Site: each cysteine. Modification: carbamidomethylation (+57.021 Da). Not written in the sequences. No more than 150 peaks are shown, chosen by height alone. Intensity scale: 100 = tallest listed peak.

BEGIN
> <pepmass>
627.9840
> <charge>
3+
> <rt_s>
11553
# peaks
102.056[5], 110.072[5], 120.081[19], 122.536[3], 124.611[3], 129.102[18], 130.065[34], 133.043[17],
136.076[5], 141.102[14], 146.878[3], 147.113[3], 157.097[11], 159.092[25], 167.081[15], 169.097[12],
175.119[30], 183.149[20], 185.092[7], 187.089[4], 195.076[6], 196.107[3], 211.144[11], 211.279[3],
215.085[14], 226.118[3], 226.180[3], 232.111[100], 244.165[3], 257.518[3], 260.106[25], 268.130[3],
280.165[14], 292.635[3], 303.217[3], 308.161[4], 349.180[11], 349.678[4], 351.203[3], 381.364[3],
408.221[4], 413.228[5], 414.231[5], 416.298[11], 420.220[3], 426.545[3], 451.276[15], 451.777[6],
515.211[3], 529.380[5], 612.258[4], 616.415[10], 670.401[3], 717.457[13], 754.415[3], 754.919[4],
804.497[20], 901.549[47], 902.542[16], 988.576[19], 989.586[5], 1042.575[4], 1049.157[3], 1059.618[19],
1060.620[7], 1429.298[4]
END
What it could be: {"CVWS[+79.9663]PLASPSTSILKR": "99%"}
Formula: C80H133N22O26PS; Calculated mass: 1880.9220 Da; Bond coverage: 11 of 15; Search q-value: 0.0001; Protein's organism: Homo sapiens; Observed mass: 1880.930 Da; Stretches of unproven order: C1-V2, W3-L6
Marked peaks:
mz,ion
175.119,y1
303.217,y2
416.298,y3
529.380,y4
616.415,y5
717.457,y6
804.497,y7
901.549,y8
451.276,y8++
988.576,y9
1059.618,y10
260.106,b2
1042.575,y10-NH3
515.211,b4-H3PO4
612.258,b5-H3PO4
133.043,a1
232.111,a2
157.097,SP-CO internal
167.081,SP-H2O internal
183.149,PL-CO internal
185.092,SP internal
211.144,PL internal
159.092,imm W
451.777,y8++ 13C
989.586,y9 13C
1060.620,y10 13C

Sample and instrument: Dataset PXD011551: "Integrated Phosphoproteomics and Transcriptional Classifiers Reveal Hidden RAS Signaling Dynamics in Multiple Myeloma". Sample origin: Homo sapiens. Recorded for this sample: health: multiple myeloma; strain: MM.1S; extract: phosphopeptide enrichment (Fe3+-IMAC). Digestion: trypsin. Acquisition details: instrument Q Exactive Plus, fragmentation HCD.